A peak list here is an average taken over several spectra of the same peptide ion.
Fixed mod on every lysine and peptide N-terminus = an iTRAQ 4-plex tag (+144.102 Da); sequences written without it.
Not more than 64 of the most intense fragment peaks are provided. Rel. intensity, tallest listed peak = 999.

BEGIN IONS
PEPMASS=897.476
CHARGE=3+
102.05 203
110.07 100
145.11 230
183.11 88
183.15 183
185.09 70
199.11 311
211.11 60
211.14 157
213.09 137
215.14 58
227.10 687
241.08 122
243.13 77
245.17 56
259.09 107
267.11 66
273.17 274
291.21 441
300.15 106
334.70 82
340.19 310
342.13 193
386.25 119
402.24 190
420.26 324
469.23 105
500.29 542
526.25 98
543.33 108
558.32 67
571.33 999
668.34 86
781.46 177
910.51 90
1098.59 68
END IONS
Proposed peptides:
  QLNAPLEEVDPEIADIIEHEK, good
PTMs: only the fixed ones
Molecular formula: C113[13C]6H192N28[15N]2O40
Monoisotopic mass: 2689.4054 Da
Share of listed intensity explained: 96%
Taxon: Arabidopsis thaliana
Assignments:
* 291.21 = y(1)
* 420.26 = y(2)
* 1098.59 = y(8)
* 273.17 = b(1)
* 386.25 = b(2)
* 500.29 = b(3)
* 571.33 = b(4)
* 781.46 = b(6)
* 910.51 = b(7)
* 402.24 = y(2)-H2O
* 668.34 = y(4)-H2O
* 245.17 = a(1)
* 543.33 = a(4)
* 183.15 = internal PL-CO
* 185.09 = internal DP-CO
* 199.11 = internal PE-CO
* 211.14 = internal PL
* 213.09 = internal DP
* 215.14 = internal LE-CO
* 227.10 = internal PE
* 241.08 = internal EE-H2O
* 243.13 = internal LE
* 259.09 = internal EE
* 267.11 = internal EH
* 300.15 = internal IAD
* 340.19 = internal PLE
* 342.13 = internal DPE
* 469.23 = internal PLEE
* 526.25 = internal PEIAD
* 102.05 = immonium E
* 110.07 = immonium H
* 145.11 = tag ion

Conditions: Sample source (organism): Arabidopsis thaliana. Precursor fragmentation: HCD.